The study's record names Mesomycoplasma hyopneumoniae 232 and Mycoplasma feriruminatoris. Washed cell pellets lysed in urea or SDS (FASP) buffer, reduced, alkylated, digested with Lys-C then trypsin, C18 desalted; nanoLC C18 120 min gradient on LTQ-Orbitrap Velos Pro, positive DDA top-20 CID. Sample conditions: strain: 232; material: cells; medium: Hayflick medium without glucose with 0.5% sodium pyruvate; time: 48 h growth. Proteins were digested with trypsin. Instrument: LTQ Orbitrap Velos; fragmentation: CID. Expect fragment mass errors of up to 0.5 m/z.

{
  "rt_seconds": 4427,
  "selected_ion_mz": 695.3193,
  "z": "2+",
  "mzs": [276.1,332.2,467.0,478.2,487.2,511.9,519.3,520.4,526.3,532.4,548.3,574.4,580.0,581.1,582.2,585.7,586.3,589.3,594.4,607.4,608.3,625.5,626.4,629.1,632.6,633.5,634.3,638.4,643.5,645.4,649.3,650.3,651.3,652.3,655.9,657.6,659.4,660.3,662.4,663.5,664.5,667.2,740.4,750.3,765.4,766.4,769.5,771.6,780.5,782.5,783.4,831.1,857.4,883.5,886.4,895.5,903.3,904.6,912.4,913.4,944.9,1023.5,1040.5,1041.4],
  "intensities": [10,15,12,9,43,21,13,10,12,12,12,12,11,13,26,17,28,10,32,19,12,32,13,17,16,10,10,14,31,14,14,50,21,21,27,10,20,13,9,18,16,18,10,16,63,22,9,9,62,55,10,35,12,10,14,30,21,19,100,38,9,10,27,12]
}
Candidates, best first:
1. DSFQFDYPVGSK (confidence 99%)
Monoisotopic mass: 1388.6248 Da | Mass error: -0.6 ppm | Explained intensity: 35% | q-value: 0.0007 | Source protein: Lipoprotein (mhp377, Q600S7) | Protein positions: 410-421 | Taxon: Mesomycoplasma hyopneumoniae | Order taken from the database: D1-S2, P8-K12
Fragment matches:
ion	m/z
b3-H2O	332.2
b4	478.2
y5	487.2
y10++	594.4
y6	650.3
y6 isotope	651.3
b6	740.4
y7	765.4
y7 isotope	766.4
b7	903.3
y8	912.4
y8 isotope	913.4
y9	1040.5
y9 isotope	1041.4